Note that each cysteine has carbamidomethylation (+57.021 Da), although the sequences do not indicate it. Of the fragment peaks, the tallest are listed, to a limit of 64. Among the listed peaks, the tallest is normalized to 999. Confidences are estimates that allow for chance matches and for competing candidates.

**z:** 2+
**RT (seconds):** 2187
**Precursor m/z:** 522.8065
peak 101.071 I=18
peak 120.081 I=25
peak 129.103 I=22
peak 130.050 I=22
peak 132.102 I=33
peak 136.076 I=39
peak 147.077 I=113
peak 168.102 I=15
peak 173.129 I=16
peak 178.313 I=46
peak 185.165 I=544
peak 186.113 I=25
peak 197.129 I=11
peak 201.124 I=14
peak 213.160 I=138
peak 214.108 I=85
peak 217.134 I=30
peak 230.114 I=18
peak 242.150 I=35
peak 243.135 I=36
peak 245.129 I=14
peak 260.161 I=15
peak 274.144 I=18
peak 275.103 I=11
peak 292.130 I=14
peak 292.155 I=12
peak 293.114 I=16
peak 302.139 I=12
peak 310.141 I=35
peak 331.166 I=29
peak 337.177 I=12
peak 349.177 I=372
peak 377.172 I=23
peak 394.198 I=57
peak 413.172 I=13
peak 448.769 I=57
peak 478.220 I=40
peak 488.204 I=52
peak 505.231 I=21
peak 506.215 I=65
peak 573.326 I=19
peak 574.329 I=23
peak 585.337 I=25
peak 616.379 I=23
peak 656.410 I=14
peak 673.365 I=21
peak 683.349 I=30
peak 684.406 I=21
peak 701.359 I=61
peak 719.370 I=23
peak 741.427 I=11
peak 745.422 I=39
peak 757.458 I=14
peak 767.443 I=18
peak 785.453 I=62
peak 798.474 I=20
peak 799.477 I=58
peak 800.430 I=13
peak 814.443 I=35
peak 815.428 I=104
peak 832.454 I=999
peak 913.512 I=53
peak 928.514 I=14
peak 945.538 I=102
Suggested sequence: VISERVTQL (prob. 0.99)
Modifications: none
Precursor error: +0.9 ppm
Matched intensity: 60%
Cleavages seen: 8 of 8
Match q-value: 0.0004
Source protein: Collagen alpha-3(VI) chain (COL6A3, P12111)
Residues: 1200-1208
Protein's organism: Homo sapiens
Precursor neutral mass: 1043.598 Da
Termini: one end was not made by the enzyme
Fragment annotation:
y1 +L: 132.10
y2 +Q: 260.16
y5 +RVT: 616.38
y6 +E: 745.42
y7 +S: 832.45
y8 +I: 945.54
b2 +VI: 213.16
b5 +SER: 585.34
b6 +V: 684.41
b7 +T: 785.45
b8 +Q: 913.51
y2-H2O: 242.15
y2-NH3: 243.14
y7-H2O: 814.44
y7-NH3: 815.43
y8-NH3: 928.51
b7-H2O: 767.44
a2: 185.17
a6: 656.41
a7: 757.46
internal IS-CO: 173.13
internal IS: 201.12
internal TQ: 230.11
imm Q: 101.07

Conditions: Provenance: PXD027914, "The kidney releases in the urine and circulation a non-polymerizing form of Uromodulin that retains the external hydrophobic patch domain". The sample under study is from Homo sapiens. Conditions of this sample: method: Orbitrap Fusion Lumos, chymotrypsin digest, EThcD. Digest: chymotrypsin. The spectra were recorded with HCD fragmentation.